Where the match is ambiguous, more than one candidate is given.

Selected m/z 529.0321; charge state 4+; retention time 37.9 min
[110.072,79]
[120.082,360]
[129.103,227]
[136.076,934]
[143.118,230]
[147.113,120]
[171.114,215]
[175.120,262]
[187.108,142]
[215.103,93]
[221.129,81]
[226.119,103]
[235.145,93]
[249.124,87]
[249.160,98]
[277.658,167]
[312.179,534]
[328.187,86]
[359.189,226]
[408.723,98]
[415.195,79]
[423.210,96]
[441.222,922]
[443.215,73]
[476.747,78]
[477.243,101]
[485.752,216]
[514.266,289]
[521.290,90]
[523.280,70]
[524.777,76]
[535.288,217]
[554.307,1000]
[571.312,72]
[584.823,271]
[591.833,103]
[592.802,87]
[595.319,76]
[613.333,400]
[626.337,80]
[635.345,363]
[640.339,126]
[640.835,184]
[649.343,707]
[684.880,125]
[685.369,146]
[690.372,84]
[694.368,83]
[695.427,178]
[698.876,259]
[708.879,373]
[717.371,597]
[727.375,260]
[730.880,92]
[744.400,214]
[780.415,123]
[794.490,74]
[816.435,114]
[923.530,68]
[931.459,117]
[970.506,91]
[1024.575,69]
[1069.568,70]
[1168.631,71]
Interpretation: EREVVNKDVLDVYIEHR
ID confidence: 0.99
Also possible: n/a
Modified residues: none
Elemental formula: C92H149N27O30
Mass error: +1.4 ppm
Intensity explained: 69%
Bond coverage: 13 of 16
Protein's organism: Homo sapiens
Labelled peaks: y1 (175.12); y2 (312.18); y3 (441.22); y4 (554.31); y4++ (277.66); y5 (717.37); y5++ (359.19); y6 (816.44); y6++ (408.72); y7 (931.46); b3 (415.20); b4 (514.27); b5 (613.33); b6 (727.38); b8 (970.51); b8++ (485.75); b9 (1069.57); b9++ (535.29); b10++ (591.83); b11++ (649.34); b12++ (698.88); b13++ (780.42); y3-H2O (423.21); b4-NH3++ (249.12); b5-H2O (595.32); b8-H2O++ (476.75); b8-NH3++ (477.24); b11-H2O++ (640.34); b11-NH3++ (640.84); b12-NH3++ (690.37); parent-NH3++++ (524.78); int. DV-CO (187.11); int. DV (215.10); int. EVV (328.19); int. DVLD (443.22); H immonium (110.07); Y immonium (136.08)

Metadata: The sample derives from Homo sapiens. Proteolytic enzyme: trypsin. Method used for fragmentation: HCD.